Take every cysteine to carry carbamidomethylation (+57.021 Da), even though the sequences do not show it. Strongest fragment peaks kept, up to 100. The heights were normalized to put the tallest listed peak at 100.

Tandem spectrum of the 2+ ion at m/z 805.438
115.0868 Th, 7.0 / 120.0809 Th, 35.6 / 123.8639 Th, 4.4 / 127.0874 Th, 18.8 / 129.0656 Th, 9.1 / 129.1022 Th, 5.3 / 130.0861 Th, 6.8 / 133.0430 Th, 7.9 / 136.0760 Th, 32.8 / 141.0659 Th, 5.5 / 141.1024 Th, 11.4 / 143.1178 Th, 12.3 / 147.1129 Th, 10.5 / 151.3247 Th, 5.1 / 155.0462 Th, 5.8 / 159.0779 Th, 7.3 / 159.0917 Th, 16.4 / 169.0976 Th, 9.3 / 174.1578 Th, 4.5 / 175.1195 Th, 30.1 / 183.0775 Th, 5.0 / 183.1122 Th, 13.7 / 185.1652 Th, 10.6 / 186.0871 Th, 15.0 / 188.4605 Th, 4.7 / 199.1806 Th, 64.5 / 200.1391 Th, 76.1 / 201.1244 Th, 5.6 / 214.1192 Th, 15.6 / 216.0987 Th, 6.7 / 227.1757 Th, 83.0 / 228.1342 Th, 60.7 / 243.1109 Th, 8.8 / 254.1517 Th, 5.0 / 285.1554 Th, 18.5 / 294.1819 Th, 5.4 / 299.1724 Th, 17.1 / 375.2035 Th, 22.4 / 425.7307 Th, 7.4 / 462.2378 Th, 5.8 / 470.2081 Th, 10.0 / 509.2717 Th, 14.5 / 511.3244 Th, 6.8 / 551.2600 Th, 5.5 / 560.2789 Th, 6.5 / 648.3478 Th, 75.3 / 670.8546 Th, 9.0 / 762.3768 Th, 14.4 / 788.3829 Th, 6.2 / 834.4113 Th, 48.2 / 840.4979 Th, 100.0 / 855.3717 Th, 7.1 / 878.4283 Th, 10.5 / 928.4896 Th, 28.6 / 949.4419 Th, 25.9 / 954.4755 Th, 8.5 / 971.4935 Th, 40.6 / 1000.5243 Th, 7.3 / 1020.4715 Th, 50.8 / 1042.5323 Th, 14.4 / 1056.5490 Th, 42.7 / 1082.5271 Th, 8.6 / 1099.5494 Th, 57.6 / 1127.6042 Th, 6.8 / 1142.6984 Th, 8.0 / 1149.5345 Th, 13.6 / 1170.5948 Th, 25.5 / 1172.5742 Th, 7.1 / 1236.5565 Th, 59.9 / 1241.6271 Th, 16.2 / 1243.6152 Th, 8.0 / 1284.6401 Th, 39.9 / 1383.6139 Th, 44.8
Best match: LLVNAGAGSFK(+43.01)SQFK (90%)
PTMs: carbamylation on K11 | Chemical formula: C73H116N20O21 | Calculated monoisotopic mass: 1608.8624 Da | Intensity explained: 31% | Backbone bonds with an ion: 9 of 14 | Protein: Histidine--tRNA ligase (hisS, Q9HXJ5) | Observed mass: 1608.861 Da
Peak annotations: 120.0809 imm. F, 129.1022 y1-H2O, 130.0861 y1-NH3, 147.1129 y1, 186.0871 internal-GAG, 199.1806 a2, 216.0987 internal-AGS, 227.1757 b2, 243.1109 internal-NAG, 285.1554 internal-VNA, 294.1819 y2, 509.2717 y4, 511.3244 b5, 954.4755 y8-NH3, 971.4935 y8, 1042.5323 y9, 1082.5271 y10-NH3, 1099.5494 y10, 1170.5948 y11, 1284.6401 y12

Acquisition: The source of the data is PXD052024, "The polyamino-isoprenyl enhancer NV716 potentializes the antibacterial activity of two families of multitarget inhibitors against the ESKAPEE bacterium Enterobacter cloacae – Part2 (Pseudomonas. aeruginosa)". Sampled organism(s): Pseudomonas aeruginosa BWHPSA046. Sample details: strain: PAO1; material: total cell lysate; extract: streptavidin enrichment of desthiobiotin-clicked proteins. The peptides result from digestion with trypsin. Instrument | Q Exactive Plus. Processing: isotope clusters collapsed and converted to charge 1; other peaks left as measured.